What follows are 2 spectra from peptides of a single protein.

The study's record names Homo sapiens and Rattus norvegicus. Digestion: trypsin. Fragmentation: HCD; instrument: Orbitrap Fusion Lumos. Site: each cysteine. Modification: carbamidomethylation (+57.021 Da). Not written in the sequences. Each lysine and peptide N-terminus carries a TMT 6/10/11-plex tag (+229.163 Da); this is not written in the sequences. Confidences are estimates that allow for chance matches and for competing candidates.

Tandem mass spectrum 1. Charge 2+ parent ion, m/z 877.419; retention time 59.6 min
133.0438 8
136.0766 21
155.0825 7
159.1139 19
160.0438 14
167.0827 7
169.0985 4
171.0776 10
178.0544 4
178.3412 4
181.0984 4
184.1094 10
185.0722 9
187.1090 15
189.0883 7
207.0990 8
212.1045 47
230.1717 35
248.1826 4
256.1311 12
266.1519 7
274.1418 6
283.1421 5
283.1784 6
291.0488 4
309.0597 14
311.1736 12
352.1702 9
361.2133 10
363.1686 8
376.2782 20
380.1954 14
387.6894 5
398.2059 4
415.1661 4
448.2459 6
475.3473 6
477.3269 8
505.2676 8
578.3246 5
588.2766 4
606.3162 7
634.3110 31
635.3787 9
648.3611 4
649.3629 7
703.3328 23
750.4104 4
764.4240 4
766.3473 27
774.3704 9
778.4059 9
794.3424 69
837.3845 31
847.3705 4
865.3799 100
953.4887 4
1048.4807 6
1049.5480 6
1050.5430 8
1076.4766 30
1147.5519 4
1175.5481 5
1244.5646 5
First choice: MSGECAPNVSVSVST - very high
Peak assignments: 865.3799 is b6; 794.3424 is b5; 230.1717 is intact tag; 634.3110 is b4; 837.3845 is a6; 1076.4766 is b8; 766.3473 is a5; 256.1311 is int(SVS-H2O); 311.1736 is int(PNV); 361.2133 is b1; 133.0438 is immonium C(cam); 505.2676 is b3; 207.0990 is y2; 606.3162 is a4; 189.0883 is y2-H2O; 448.2459 is b2; 1048.4807 is a8; 274.1418 is int(SVS); 1175.5481 is b9; 283.1421 is int(APN); 1244.5646 is b10-H2O; 398.2059 is int(PNVS); 1147.5519 is a9; 847.3705 is b6-H2O

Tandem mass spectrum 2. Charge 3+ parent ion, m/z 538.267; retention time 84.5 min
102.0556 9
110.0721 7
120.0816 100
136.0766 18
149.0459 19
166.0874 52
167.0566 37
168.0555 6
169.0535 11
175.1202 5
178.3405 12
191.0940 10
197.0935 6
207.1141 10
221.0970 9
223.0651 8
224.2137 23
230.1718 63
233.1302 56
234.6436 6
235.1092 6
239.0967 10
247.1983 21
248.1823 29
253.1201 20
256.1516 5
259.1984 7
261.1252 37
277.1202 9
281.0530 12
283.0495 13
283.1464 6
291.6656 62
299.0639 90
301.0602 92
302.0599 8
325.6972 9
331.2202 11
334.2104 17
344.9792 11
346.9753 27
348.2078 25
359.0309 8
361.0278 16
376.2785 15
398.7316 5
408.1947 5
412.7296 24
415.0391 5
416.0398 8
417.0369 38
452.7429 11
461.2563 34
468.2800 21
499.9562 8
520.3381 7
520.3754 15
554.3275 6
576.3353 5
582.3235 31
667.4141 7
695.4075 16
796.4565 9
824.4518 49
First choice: THNLEPYFESF - very high
Peak assignments: 120.0816 is immonium F; 230.1718 is intact tag; 291.6656 is b3++; 166.0874 is y1; 824.4518 is b5; 461.2563 is b6++; 582.3235 is b3; 348.2078 is b4++; 412.7296 is b5++; 468.2800 is b2; 253.1201 is y2; 136.0766 is immonium Y; 695.4075 is b4; 331.2202 is b1; 452.7429 is b6-NH3++; 796.4565 is a5; 102.0556 is immonium E; 110.0721 is immonium H; 667.4141 is a4; 234.6436 is b2++; 554.3275 is a3; 235.1092 is y2-H2O; 408.1947 is int(PYF)

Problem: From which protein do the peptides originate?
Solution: Keratin, type II cytoskeletal 1 (KRT1, P04264, Homo sapiens).

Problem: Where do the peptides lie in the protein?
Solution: THNLEPYFESF (224-234), MSGECAPNVSVSVST (493-507).

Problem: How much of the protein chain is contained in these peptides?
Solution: In residues: 26 of 644, or 4%.